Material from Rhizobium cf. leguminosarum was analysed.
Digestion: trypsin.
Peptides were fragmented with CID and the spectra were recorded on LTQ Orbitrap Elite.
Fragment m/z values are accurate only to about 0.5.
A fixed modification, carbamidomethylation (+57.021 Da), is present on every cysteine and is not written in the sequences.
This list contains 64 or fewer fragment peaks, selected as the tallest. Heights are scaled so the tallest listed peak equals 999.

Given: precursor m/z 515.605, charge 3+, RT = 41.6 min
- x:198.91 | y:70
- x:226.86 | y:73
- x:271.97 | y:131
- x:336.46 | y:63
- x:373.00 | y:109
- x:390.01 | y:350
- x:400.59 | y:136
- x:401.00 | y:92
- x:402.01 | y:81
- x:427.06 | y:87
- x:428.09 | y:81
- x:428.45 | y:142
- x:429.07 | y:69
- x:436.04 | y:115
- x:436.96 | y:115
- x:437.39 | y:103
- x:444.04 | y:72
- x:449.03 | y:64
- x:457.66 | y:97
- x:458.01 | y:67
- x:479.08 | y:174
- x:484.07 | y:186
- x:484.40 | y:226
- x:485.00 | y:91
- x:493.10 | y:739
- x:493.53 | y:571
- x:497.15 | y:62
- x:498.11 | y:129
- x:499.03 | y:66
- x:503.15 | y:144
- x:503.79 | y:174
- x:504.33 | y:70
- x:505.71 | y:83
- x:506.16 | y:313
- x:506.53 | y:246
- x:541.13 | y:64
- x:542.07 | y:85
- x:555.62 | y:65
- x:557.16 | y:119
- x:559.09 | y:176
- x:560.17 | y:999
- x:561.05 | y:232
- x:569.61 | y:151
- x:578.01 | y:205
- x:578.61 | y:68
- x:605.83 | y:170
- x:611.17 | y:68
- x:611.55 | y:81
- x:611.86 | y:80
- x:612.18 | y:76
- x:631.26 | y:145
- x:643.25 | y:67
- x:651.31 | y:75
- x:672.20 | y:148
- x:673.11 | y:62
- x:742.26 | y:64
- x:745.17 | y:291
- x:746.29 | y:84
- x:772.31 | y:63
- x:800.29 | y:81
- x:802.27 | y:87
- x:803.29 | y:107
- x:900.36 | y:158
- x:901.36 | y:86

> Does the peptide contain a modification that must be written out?
No, nothing to report.

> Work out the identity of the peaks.
y3 (390.01); y4 (503.15); y5 (560.17); y6 (631.26); y7 (745.17); y8++ (437.39); y12++ (651.31); b5 (559.09); b6 (672.20); b6++ (336.46); b7 (800.29); b7++ (400.59); b8++ (457.66); b9++ (493.10); b9-H2O++ (484.07); y3-NH3 or y7++ (373.00); b5-NH3 or y5-H2O (542.07); y5 isotope (561.05); b6 isotope (673.11); y7 isotope (746.29)

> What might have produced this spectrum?
* DKDSLLQNAGINTR - 0.99

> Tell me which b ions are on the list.
b5, b6, b7, b8 and b9.

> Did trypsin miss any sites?
Yes, 1: after K2.

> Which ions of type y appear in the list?
y3, y4, y5, y6, y7, y8 and y12.

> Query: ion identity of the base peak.
mz=560.17; ion=y5; description=the last 5 residues (GINTR), charge 1+